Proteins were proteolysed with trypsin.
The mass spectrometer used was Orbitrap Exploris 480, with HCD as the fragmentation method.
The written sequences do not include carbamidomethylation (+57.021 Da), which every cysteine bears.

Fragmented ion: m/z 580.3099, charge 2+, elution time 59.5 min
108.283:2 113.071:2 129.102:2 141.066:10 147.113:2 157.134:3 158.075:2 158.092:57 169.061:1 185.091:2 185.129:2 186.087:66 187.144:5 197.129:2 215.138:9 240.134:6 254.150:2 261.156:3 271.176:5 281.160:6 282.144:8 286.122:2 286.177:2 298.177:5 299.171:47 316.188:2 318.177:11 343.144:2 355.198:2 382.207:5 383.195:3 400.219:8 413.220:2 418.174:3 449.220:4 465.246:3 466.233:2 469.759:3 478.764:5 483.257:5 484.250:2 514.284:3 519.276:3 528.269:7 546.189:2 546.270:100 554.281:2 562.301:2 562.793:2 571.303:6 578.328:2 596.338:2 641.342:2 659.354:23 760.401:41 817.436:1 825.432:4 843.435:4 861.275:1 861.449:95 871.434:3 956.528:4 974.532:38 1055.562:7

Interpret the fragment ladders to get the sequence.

The neutral mass is 1158.605 Da for the 2+ precursor at m/z 580.3099.

y ladder as read from the C-terminus, with water plus a proton (19.018) as the base:
y1 147.113: +128.095 = K
y? 261.156: +114.043 = a mass that would fit N, or G + G
y? 318.177: +57.021 = G
y? 449.220: +131.043 = M
y? 546.270: +97.050 = P
y? 659.354: +113.084 = L/I
y? 760.401: +101.047 = T
y? 861.449: +101.048 = T
y? 974.532: +113.083 = L/I
Intact peptide (MH+) less the final y ion: 185.08 = possibly A + N, or G + Q (order not shown)

Stepping through the b ions from the N-terminus, beginning from a proton (1.007):
b2 186.087: +185.080 = possibly A + N, or G + Q (order not shown)
b3 299.171: +113.084 = L/I
b4 400.219: +101.048 = T

Reading, N- to C-terminus: [185.080 Da]LTTLPMG[114.043 Da]K (unresolved stretches are given as masses). Mass does not tell L from I, so L stands for either.

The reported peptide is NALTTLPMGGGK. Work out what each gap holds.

185.080: NA, 185.080 by calculation
114.043: GG, 114.043 by calculation
Whole peptide: calculated 1158.607 Da, measured 1158.605.

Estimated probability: 99%
Peak assignments: y(6) = 546.270, y(9) = 861.449, b(2) = 186.087, a(2) = 158.092, b(3) = 299.171, y(8) = 760.401, y(10) = 974.532, y(7) = 659.354, y(4) = 318.177, int LT = 215.138, b(3)-NH3 = 282.144, b(4) = 400.219, p-H2O++ = 571.303, b(3)-H2O = 281.160, y(10)-H2O++ = 478.764, a(3) = 271.176, b(4)-H2O = 382.207, int LT-CO = 187.144, int LTT-H2O = 298.177, b(5)-H2O = 483.257, y(9)-H2O = 843.435, y(5) = 449.220, y(10)-H2O = 956.528, y(3) = 261.156, y(11)-H2O++ = 514.284, int AL-CO = 157.134, b(4)-NH3 = 383.195, y(1)-H2O = 129.102, int LT-H2O = 197.129, b(6)-H2O = 596.338, int PMGG = 343.144, int LTT = 316.188, int AL = 185.129, int ALT = 286.177, y(1) = 147.113, int PMG = 286.122, b(2)-NH3 = 169.061